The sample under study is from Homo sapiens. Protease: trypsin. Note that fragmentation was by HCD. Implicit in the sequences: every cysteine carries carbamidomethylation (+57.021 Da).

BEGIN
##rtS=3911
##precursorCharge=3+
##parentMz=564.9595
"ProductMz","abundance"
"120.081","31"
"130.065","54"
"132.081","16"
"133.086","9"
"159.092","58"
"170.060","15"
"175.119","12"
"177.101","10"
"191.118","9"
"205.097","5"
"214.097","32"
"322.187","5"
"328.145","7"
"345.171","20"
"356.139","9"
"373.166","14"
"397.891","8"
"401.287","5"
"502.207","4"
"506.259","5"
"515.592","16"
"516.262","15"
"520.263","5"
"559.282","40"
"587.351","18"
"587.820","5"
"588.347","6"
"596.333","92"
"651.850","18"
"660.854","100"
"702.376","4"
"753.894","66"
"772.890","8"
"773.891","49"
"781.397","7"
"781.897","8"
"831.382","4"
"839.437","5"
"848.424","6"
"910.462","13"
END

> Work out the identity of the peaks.
159.092 [imm W]; 175.119 [y1]; 345.171 [a2]; 373.166 [b2]; 397.891 [y10^3]; 401.287 [y3]; 502.207 [b3]; 559.282 [precursor-NH3^3]; 587.351 [y5]; 587.820 [y10-NH3^2]; 596.333 [y10^2]; 651.850 [y11-H2O^2]; 660.854 [y11^2]; 702.376 [y6]; 753.894 [y12^2]; 839.437 [y7]

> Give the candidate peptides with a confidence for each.
WWEPVRHDGELLR, firm, 99%